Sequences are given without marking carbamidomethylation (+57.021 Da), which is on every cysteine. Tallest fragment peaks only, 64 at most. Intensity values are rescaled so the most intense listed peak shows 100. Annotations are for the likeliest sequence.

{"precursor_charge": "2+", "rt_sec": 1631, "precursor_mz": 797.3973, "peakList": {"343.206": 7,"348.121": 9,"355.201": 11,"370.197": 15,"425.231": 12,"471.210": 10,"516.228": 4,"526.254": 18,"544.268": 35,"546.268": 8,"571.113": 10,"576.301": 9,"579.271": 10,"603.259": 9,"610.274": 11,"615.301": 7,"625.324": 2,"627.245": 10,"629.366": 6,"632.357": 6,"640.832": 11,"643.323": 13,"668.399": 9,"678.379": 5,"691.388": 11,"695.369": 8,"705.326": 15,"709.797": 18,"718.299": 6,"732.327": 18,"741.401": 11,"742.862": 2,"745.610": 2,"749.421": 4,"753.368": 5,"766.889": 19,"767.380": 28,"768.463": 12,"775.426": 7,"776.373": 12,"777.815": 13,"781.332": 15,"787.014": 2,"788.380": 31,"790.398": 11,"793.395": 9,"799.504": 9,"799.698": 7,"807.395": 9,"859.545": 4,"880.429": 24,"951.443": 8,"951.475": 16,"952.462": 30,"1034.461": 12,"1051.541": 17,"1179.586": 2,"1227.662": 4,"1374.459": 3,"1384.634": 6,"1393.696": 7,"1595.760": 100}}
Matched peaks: 343.206 y3 +PAR, 678.379 y6 +TPH, 793.395 y7 +D, 880.429 y8 +S, 951.475 y9 +A, 1179.586 y11 +EV, 1393.696 y13 +DV, 544.268 b5, 643.323 b6 +V, 776.373 y7-17, 526.254 b5-18, 625.324 b6-18, 788.380 parent-18^2+
Putative peptide: TVDVEVASDTPHPAR (prob. 0.99)
PTMs: none | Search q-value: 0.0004 | Protein: Beta-galactosidase (lacZ, Q8X685) | Position in protein: 868-882 | Organism: Escherichia coli | Specificity: one end was not made by the enzyme | Stretches of unproven order: T1-V2, D3-V4, T10-H12, P13-R15

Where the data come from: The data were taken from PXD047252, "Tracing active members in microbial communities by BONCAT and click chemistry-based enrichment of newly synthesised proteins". The study covers Saccharomyces cerevisiae and Escherichia coli str. K-12 substr. W3110. Sample conditions: extract: newly synthesised protein eluate (amino acid-blocked streptavidin beads). The protein sample was treated with trypsin for digestion. Measurements were performed with Bruker Daltonics timsTOF series as the instrument.